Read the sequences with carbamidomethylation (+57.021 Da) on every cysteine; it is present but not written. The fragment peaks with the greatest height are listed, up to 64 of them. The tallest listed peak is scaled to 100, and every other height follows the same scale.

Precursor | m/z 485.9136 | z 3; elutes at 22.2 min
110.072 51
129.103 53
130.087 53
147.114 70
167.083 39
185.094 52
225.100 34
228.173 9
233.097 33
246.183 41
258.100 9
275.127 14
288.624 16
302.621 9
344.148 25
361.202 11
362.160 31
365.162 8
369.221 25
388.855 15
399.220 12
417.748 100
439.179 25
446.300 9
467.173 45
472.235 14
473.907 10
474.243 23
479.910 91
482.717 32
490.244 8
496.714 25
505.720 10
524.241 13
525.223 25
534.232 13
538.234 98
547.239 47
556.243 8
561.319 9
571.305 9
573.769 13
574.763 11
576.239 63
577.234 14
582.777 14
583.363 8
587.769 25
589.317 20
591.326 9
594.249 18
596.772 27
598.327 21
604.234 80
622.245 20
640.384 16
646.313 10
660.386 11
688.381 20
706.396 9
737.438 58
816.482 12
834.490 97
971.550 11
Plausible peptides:
1. EMSHHPPGHTVVK (0.99)
Mods: none
Theoretical neutral mass: 1454.7089 Da
Error: +6.9 ppm
Explained intensity: 67%
Cleavages seen: 10 of 12
Order not fixed by the main ion series: E1-M2, S3-H4
Assigned peaks:
ion	m/z
imm H	110.072
y1-H2O+	129.103
y1-NH3+	130.087
y1+	147.114
int SH	225.100
y2-H2O+	228.173
a2+	233.097
y2+	246.183
int HH	275.127
b5-H2O++	302.621
int SHH-H2O	344.148
int SHH	362.160
y7++	369.221
y11+++	399.220
y8++	417.748
y4+	446.300
b4-H2O+	467.173
prec-H2O+++	479.910
int PPGHT	490.244
b9-H2O++	496.714
b9++	505.720
b10-H2O++	547.239
b10++	556.243
y5+	583.363
y11-H2O++	589.317
int PGHTVV	591.326
a5+	594.249
b11-H2O++	596.772
y11++	598.327
b5-H2O+	604.234
b5+	622.245
y6+	640.384
b12-H2O++	646.313
y7+	737.438
y8-H2O+	816.482
y8+	834.490
y9+	971.550

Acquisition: Origin (species): Homo sapiens. Protein cleavage by trypsin. Tandem mass spectra were obtained by HCD.